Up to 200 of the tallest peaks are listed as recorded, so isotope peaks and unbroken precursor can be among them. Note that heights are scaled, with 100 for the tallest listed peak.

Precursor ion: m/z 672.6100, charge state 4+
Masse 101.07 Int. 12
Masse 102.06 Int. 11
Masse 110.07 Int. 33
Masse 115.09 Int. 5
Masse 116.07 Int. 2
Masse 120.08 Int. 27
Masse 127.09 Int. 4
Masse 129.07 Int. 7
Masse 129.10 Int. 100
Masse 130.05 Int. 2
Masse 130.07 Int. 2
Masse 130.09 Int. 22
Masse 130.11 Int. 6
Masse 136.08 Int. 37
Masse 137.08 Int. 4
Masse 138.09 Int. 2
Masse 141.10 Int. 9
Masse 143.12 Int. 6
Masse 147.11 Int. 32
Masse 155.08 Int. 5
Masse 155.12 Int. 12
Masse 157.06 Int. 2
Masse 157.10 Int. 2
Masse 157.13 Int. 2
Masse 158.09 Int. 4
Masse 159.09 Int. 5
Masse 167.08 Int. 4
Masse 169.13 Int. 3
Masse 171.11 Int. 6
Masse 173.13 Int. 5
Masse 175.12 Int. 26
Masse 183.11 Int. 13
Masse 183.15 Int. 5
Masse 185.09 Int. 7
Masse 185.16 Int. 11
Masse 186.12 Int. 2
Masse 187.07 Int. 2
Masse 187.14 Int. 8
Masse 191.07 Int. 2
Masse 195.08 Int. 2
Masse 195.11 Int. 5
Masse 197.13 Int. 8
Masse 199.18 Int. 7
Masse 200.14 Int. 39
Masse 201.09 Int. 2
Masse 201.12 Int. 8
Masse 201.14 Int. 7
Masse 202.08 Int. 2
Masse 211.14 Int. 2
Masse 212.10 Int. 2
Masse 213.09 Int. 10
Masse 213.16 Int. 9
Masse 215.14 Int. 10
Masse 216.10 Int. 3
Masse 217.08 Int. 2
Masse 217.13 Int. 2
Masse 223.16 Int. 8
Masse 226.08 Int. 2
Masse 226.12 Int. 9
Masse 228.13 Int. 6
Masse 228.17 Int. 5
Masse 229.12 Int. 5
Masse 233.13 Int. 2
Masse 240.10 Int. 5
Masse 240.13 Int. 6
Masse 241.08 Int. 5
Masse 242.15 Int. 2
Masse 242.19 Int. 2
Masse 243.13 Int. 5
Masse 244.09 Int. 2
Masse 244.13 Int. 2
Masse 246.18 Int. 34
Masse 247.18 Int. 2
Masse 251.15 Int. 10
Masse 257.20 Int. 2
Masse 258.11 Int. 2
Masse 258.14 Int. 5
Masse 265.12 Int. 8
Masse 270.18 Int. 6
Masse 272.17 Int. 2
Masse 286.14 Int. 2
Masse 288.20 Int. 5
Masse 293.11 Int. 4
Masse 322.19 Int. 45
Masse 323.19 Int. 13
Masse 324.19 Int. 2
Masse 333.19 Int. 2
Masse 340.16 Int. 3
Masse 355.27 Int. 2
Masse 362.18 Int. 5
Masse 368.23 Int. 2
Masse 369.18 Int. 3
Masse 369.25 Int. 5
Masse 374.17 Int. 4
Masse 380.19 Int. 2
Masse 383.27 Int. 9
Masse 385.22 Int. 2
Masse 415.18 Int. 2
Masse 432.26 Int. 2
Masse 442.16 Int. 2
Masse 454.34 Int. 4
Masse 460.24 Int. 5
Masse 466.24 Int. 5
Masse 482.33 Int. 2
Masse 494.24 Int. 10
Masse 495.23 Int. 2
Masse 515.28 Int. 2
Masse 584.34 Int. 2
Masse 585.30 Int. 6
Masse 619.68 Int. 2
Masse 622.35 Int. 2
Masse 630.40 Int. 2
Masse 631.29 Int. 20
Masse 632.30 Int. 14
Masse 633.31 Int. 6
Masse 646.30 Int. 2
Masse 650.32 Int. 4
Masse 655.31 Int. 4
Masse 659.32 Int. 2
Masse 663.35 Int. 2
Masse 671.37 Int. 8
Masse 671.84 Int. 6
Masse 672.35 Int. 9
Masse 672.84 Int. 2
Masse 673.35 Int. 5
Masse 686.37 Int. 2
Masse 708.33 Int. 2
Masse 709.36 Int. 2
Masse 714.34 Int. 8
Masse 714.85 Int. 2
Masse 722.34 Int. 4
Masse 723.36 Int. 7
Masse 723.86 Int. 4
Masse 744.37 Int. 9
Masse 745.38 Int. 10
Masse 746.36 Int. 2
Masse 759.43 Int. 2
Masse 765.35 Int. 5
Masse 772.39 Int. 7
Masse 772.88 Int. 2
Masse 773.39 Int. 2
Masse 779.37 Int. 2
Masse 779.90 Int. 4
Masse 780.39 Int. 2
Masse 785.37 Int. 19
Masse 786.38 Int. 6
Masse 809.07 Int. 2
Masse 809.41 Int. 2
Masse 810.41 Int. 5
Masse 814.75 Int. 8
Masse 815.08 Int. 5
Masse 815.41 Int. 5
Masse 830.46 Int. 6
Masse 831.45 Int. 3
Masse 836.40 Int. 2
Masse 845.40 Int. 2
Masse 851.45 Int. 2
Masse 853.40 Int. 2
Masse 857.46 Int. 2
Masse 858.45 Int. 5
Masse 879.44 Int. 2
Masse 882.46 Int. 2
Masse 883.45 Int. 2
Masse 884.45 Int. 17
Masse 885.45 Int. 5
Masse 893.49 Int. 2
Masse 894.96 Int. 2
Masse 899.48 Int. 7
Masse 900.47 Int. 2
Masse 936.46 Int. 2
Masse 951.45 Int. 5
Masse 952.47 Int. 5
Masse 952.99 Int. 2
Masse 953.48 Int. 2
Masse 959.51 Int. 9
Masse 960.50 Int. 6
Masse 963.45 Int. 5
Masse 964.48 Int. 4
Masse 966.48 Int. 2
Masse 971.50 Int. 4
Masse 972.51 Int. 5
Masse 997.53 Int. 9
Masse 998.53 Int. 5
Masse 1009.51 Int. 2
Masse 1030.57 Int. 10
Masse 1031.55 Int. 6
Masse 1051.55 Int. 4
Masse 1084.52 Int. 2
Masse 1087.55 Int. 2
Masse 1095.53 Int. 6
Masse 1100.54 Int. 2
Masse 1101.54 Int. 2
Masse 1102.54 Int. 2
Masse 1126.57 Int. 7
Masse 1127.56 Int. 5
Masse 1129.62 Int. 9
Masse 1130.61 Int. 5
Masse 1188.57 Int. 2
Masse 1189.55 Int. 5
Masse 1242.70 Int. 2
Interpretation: KKEEGVIDSSDKEIVAEAERLDVK [probable]
Molecular formula: C114H195N31O43 | Precursor error: +3.1 ppm | Cleavages seen: 13 of 23 | Species: Homo sapiens | Precursor neutral mass: 2686.411 Da
Peaks accounted for: 102.06: imm E | 129.10: b(2)^2+ | 130.09: y(1)-17 | 147.11: y(1) | 228.17: y(2)-18 | 246.18: y(2) | 247.18: y(2) M+1 | 257.20: b(2) | 258.14: b(4)^2+ | 270.18: internal-GVI | 286.14: internal-EGV | 368.23: b(3)-18 | 385.22: internal-RLD | 415.18: internal-EEGV | 515.28: b(4) | 630.40: y(5) | 650.32: b(12)-17^2+ | 686.37: y(12)^2+ | 723.36: b(13)^2+ | 723.86: b(13)^2+ M+1 | 759.43: y(6) | 779.90: b(14)^2+ | 814.75: b(22)^3+ | 815.08: b(22)^3+ M+1 | 815.41: b(22)^3+ M+2 | 851.45: y(15)^2+ | 882.46: b(8)-17 | 894.96: y(16)^2+ | 899.48: b(8) | 900.47: b(8) M+1 | 959.51: y(8) | 960.50: y(8) M+1 | 1129.62: y(10) | 1130.61: y(10) M+1 | 1188.57: b(11) | 1242.70: y(11)

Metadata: The sample is from Homo sapiens. Recorded for this sample: material: fibroblast cells; treatment: interleukin 1-beta; extract: nuclear protein fraction; method: data-dependent LC-MS/MS, Q Exactive, label-free. Proteolysis: trypsin. Fragmentation | HCD.